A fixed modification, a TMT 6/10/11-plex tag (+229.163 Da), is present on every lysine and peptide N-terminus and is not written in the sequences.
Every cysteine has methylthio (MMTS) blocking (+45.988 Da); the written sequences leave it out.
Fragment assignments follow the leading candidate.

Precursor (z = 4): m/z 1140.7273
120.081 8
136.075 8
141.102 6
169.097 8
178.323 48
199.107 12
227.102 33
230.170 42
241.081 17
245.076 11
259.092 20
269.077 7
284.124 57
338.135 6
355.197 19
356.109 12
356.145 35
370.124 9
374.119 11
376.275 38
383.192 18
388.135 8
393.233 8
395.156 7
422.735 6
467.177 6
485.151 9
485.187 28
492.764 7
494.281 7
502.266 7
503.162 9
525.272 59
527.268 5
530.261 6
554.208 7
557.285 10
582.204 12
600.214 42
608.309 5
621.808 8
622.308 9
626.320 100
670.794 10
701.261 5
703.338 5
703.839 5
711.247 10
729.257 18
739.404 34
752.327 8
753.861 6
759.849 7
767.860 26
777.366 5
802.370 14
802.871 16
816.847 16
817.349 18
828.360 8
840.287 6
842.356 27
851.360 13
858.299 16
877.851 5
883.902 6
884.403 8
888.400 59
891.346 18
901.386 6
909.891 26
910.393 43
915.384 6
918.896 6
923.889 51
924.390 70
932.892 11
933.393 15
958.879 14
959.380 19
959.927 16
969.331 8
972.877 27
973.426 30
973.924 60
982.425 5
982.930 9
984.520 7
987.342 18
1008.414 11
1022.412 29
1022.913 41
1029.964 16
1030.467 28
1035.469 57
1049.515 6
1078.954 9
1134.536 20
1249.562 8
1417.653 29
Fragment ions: 120.081 immonium F, 136.075 immonium Y, 141.102 internal-PA-CO, 169.097 internal-PA, 199.107 internal-PE-CO, 227.102 internal-PE, 230.170 whole tag, 241.081 internal-EE-H2O, 245.076 internal-ED, 259.092 internal-EE, 284.124 internal-PAD, 338.135 internal-PEE-H2O, 356.109 internal-EED-H2O, 356.145 internal-PEE, 370.124 internal-EEE-H2O, 374.119 internal-EED, 376.275 y1, 383.192 internal-PADV, 388.135 internal-EEE, 393.233 b1, 422.735 b5(2+), 485.187 internal-PEEE, 492.764 b7-H3PO4(2+), 494.281 b2, 503.162 internal-EEED, 525.272 y2, 530.261 internal-PADVF, 557.285 b8-H3PO4(2+), 600.214 internal-PEEED, 608.309 y3-H2O, 621.808 b9-H3PO4(2+), 622.308 b9-H3PO4(2+) iso1, 626.320 y3, 670.794 b9(2+), 703.338 b10-H3PO4(2+), 703.839 b10-H3PO4(2+) iso1, 729.257 internal-PEEEDE, 739.404 y4, 752.327 b10(2+), 767.860 b11-H3PO4(2+), 816.847 b11(2+), 817.349 b11(2+) iso1, 842.356 b12-H3PO4(2+), 888.400 y5, 891.346 b12(2+), 923.889 b13-H3PO4(2+), 924.390 b13-H3PO4(2+) iso1, 972.877 b13(2+), 973.426 b14-H3PO4(2+), 973.924 b14-H3PO4(2+) iso1, 984.520 b7-H3PO4, 1022.412 b14(2+), 1022.913 b14(2+) iso1, 1029.964 b15-H3PO4(2+), 1030.467 b15-H3PO4(2+) iso1, 1035.469 y6, 1078.954 b15(2+), 1134.536 y7, 1249.562 y8, 1417.653 y10
Suggested sequence: YTHGRAS[+79.9663]EEYECYVIPEEEDEEEPADVFCITCK [fairly confident]
Chemical formula: C186[13C]8H290N41[15N]2O69PS6
Error: +0.5 ppm
Bonds covered: 19 of 32
Protein match: Fibronectin type III and SPRY domain-containing protein 2 (Fsd2, Q8BZ52)
Organism: Mus musculus
Residues whose order the peaks leave open: H3-R5, A6-E9, P16-E23, P24-A25

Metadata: The sample was obtained from Mus musculus. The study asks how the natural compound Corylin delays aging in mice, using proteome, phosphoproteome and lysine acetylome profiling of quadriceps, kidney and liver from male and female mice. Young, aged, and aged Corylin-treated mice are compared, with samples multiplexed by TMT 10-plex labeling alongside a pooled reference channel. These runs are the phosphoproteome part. The sample: strain: C57BL/6J; material: quadriceps muscle; extract: TiO2 phosphopeptide enrichment (acetyl-lysine flow-through); sex: male; mixed groups: young, aged, aged + Corylin, pooled reference. Protease for the digest: trypsin. The experiment used Orbitrap Fusion Lumos as its mass spectrometer.